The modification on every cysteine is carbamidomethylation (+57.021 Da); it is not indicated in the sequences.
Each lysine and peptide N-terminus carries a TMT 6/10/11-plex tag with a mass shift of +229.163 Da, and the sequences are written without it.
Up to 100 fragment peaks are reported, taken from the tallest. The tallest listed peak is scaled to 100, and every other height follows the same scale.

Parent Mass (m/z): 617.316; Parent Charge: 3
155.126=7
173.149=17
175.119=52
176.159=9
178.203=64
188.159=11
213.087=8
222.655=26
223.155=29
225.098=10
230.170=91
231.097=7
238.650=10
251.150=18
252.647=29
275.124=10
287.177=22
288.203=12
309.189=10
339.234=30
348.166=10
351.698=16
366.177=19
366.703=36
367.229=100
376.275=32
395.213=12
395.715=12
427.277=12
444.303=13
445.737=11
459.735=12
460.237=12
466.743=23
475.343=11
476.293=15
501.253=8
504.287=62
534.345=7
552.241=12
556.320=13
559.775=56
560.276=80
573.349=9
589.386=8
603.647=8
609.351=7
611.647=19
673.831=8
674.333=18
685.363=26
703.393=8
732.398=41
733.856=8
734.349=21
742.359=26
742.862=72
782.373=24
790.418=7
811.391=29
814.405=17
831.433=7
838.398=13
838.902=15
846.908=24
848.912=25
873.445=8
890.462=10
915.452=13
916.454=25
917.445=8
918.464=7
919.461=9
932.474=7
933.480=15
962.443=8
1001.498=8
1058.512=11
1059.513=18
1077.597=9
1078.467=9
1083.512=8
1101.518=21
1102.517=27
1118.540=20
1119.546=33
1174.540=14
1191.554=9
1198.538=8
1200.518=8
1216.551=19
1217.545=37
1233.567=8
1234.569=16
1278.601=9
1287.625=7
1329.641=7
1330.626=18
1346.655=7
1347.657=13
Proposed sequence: HHLDGETEEERIR
Posterior probability: 99%
PTMs: only the fixed ones
Molecular formula: C74[13C]4H125N24[15N]O27
Bonds covered: 12 of 12
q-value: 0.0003
Taxon: Mus musculus
Precursor neutral mass: 1848.926 Da
Order not shown by the fragments: none
Marked peaks: 175.119: y1, 288.203: y2, 444.303: y3, 222.655: y3++, 573.349: y4, 287.177: y4++, 351.698: y5++, 831.433: y6, 932.474: y7, 466.743: y7++, 1118.540: y9, 559.775: y9++, 1233.567: y10, 1346.655: y11, 673.831: y11++, 742.359: y12++, 367.229: b1, 504.287: b2, 252.647: b2++, 309.189: b3++, 732.398: b4, 366.703: b4++, 395.213: b5++, 918.464: b6, 459.735: b6++, 427.277: y3-NH3, 556.320: y4-NH3, 685.363: y5-NH3, 814.405: y6-NH3, 915.452: y7-NH3, 1101.518: y9-NH3, 1216.551: y10-NH3, 1001.498: b7-H2O, 501.253: b7-H2O++, 339.234: a1, 476.293: a2, 890.462: a6, 611.647: precursor-NH3+++, 213.087: ET-H2O internal, 223.155: HL-CO internal, 231.097: ET internal, 251.150: HL internal, 366.177: HLD internal, 230.170: tag ion, 460.237: b6++ iso1, 1102.517: y9-NH3 iso1

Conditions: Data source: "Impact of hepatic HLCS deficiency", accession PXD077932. This sample is of Mus musculus origin. The sample: run type: fraction series; material: liver; genotype: Hlcs floxed; time: 24 h fasted; tmt mix: eGFP-injected control and iCre-injected Hlcs liver knockout; fraction: 15. The peptides come from proteins digested with trypsin. MS instrument: Orbitrap Fusion Lumos | fragmentation: HCD.